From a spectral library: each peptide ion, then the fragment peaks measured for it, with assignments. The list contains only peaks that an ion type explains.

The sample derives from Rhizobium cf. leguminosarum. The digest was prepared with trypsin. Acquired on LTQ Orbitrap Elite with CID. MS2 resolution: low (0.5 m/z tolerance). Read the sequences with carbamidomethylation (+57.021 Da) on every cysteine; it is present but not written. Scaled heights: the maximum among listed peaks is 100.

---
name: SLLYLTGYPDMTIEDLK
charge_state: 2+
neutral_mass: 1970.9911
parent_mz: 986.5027
Mz: [1061.5, 1281.5, 1382.6, 1224.5, 893.4, 911.4, 1062.4, 1495.7, 977.4, 730.4, 886.4, 748.4, 964.4, 1282.6, 883.5, 673.3, 829.8, 1825.9, 1468.7, 718.4, 1496.6, 1043.4, 1597.8, 590.3, 691.3, 1712.8]
intensity: [100, 50, 28, 25, 23, 20, 11, 10, 9, 7, 7, 6, 5, 5, 5, 5, 4, 3, 3, 3, 3, 3, 3, 3, 3, 2]
assignment: ["y9", "y11", "y12", "y10", "b8-H2O", "b8", "y9+i", "y13", "parent-H2O^2", "b7-H2O", "y15^2", "b7", "y8", "y11+i", "a8", "b6-H2O", "y14^2", "b16", "b13", "y6", "y13+i", "y9-H2O", "b14", "b5", "b6", "b15"]
Certainty: 0.99

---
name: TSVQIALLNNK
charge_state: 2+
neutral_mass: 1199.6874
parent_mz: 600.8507
Mz: [672.3, 375.0, 488.2, 785.4, 913.4, 582.2, 591.7, 529.2, 506.9, 713.3, 673.3, 826.4, 808.4, 923.4, 511.2, 416.1, 914.4, 827.5, 695.3, 786.5, 530.2, 714.3, 260.9, 1012.5, 924.4, 489.2, 376.0]
intensity: [100, 83, 69, 62, 48, 47, 45, 39, 39, 38, 36, 29, 28, 26, 24, 21, 19, 17, 16, 16, 15, 14, 14, 12, 10, 9, 9]
assignment: ["y6", "y3", "y4", "y7", "y8", "b6-H2O", "parent-H2O^2", "b5", "y9^2", "b7", "y6+i", "b8", "b8-H2O", "b9-NH3", "b5-H2O", "b4", "y8+i", "b8+i", "b7-H2O", "y7+i", "b5+i", "b7+i", "y2", "y9", "b9-NH3+i", "y4+i", "y3+i"]
Certainty: 0.99